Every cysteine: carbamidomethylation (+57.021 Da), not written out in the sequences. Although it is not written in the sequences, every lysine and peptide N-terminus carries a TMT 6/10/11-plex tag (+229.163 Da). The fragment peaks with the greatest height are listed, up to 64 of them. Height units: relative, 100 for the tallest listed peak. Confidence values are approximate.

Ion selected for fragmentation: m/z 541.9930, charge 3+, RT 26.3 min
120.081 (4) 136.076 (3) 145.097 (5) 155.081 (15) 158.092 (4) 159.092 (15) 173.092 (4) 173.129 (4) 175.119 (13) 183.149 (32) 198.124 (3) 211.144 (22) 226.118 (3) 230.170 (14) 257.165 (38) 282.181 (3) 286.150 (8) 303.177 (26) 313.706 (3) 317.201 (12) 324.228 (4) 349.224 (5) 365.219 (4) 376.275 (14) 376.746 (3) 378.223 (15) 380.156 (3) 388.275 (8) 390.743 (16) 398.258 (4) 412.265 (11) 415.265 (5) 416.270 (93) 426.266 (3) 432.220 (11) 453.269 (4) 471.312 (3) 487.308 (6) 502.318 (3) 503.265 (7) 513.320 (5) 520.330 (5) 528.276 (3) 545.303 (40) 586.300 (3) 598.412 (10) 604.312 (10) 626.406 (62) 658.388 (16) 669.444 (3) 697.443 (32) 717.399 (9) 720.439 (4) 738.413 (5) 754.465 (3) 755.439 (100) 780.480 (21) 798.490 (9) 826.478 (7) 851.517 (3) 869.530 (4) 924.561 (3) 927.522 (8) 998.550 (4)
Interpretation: SVPLATAPIIEQR
Certainty: almost certain
Lower-ranked matches: none
Modifications: only the fixed ones
Formula: C70[13C]4H127N18[15N]O21
Theoretical neutral mass: 1622.9558 Da
Error: +0.8 ppm
Intensity explained: 77%
Cleavages seen: 12 of 12
Neutral mass: 1622.957 Da
Peak assignments: 145.097 (int. AT-CO) | 155.081 (int. AT-H2O) | 158.092 (y1-NH3) | 173.092 (int. AT) | 175.119 (y1) | 183.149 (int. PL-CO) | 211.144 (int. PL) | 230.170 (tag ion) | 282.181 (int. PLA) | 286.150 (y2-NH3) | 303.177 (y2) | 317.201 (b1) | 324.228 (int. PII) | 378.223 (y6++) | 388.275 (a2) | 398.258 (b2-H2O) | 416.270 (b2) | 432.220 (y3) | 453.269 (int. PIIE) | 513.320 (b3) | 528.276 (y4-NH3) | 545.303 (y4) | 598.412 (a4) | 626.406 (b4) | 658.388 (y5) | 669.444 (a5) | 697.443 (b5) | 738.413 (y6-NH3) | 755.439 (y6) | 780.480 (b6-H2O) | 798.490 (b6) | 826.478 (y7) | 851.517 (b7-H2O) | 869.530 (b7) | 927.522 (y8) | 998.550 (y9)

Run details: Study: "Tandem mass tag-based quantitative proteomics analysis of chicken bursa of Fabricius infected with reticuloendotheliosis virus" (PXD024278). The sample was obtained from Gallus gallus. The study examines how reticuloendotheliosis virus infection changes the proteome of the chicken bursa of Fabricius over time. Uninfected control chickens were compared with chickens 7, 14, 21 and 28 days after intraperitoneal infection, three chickens per group, using TMT labelling with all groups pooled in each multiplexed set. Recorded for this sample: strain: specific-pathogen-free chicken; material: bursa of Fabricius; fraction: 8. The digestion used trypsin. MS/MS on Q Exactive Plus, fragmentation by HCD.